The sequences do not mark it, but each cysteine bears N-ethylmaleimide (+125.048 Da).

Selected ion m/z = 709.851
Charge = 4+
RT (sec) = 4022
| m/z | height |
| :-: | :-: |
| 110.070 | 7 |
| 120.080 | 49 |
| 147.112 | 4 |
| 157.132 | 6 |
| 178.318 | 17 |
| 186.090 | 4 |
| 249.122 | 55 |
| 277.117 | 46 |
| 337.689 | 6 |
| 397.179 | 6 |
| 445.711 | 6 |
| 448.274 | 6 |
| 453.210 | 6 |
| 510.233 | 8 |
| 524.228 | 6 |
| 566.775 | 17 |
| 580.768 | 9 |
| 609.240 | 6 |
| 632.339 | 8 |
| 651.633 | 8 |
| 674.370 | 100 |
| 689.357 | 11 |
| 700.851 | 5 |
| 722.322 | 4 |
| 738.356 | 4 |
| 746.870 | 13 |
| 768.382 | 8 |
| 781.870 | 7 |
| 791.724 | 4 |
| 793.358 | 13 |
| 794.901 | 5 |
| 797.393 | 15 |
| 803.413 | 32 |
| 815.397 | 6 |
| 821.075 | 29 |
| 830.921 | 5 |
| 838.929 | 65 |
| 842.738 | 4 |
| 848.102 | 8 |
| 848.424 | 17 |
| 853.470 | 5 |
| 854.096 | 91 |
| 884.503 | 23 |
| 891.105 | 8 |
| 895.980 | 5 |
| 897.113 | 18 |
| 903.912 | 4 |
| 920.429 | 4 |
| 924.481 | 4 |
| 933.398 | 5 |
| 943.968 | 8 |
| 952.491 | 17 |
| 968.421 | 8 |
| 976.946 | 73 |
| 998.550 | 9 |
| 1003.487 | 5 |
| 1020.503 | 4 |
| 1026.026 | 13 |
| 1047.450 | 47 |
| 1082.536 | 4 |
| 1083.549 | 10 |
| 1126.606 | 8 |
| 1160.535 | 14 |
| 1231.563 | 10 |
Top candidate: FEVASHDFGGIAIDNHQNPLPESTLK
Estimated confidence: firm, 99%
PTMs: none
Theoretical neutral mass: 2835.3828 Da
Bonds covered: 20 of 25
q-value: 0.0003
Stretches of unproven order: P19-L20, P21-E22, S23-L25
Interpreted peaks:
| m/z | ion |
|---|---|
| 110.070 | imm H |
| 120.080 | imm F |
| 147.112 | y1 |
| 249.122 | a2 |
| 277.117 | b2 |
| 337.689 | y6++ |
| 448.274 | y4 |
| 524.228 | b10++ |
| 580.768 | b11++ |
| 632.339 | y11++ |
| 651.633 | b18+++ |
| 674.370 | y6 |
| 689.357 | y12++ |
| 738.356 | y13-NH3++ |
| 746.870 | y13++ |
| 768.382 | y21+++ |
| 794.901 | y14-NH3++ |
| 797.393 | y22+++ |
| 803.413 | y14++ |
| 821.075 | y23+++ |
| 838.929 | y15++ |
| 854.096 | y24+++ |
| 884.503 | y8 |
| 897.113 | y25+++ |
| 933.398 | b8 |
| 952.491 | y18++ |
| 968.421 | b18-NH3++ |
| 976.946 | b18++ |
| 998.550 | y9 |
| 1026.026 | y19++ |
| 1047.450 | b10 |
| 1083.549 | y20++ |
| 1126.606 | y10 |
| 1160.535 | b11 |
| 1231.563 | b12 |

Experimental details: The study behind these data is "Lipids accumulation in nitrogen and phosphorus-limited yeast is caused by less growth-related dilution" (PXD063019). Species in the dataset: Yarrowia lipolytica and Rhodotorula toruloides. Recorded for this sample: strain: IFO0880; material: cells; method: label-free data-dependent acquisition, Orbitrap Fusion Lumos. Digestion: trypsin. Acquired with HCD fragmentation.